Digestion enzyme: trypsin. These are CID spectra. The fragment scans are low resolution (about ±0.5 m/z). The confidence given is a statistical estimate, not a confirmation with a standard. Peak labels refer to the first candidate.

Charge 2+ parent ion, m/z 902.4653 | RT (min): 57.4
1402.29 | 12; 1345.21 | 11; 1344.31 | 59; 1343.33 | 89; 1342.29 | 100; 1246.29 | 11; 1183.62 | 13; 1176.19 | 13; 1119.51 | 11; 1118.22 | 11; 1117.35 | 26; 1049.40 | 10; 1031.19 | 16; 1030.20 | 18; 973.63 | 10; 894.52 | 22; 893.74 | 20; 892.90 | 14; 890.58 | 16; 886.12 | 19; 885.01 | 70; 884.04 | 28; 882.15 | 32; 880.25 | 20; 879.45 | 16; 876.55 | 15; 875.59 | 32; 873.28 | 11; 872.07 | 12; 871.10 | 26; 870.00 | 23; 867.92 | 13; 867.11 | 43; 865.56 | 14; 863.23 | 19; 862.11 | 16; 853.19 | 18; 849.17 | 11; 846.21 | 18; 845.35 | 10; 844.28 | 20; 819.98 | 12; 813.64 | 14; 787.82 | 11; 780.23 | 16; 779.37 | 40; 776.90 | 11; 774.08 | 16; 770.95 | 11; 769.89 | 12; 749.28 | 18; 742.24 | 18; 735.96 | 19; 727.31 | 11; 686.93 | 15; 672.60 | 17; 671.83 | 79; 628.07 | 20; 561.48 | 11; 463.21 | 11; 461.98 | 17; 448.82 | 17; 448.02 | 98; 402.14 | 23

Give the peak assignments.
402.14 = y3; 628.07 = y5; 844.28 = y7; 1117.35 = y10; 1342.29 = y12; 671.83 = y12 2+; 779.37 = y14 2+; 461.98 = b4; 686.93 = b6; 774.08 = b7; 1176.19 = b11; 1402.29 = b13; 1030.20 = y9 or b10-NH3; 845.35 = y7 isotope; 1118.22 = y10 isotope; 1343.33 = y12 isotope

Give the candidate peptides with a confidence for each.
VFSQPQSGESELLNLR, 99%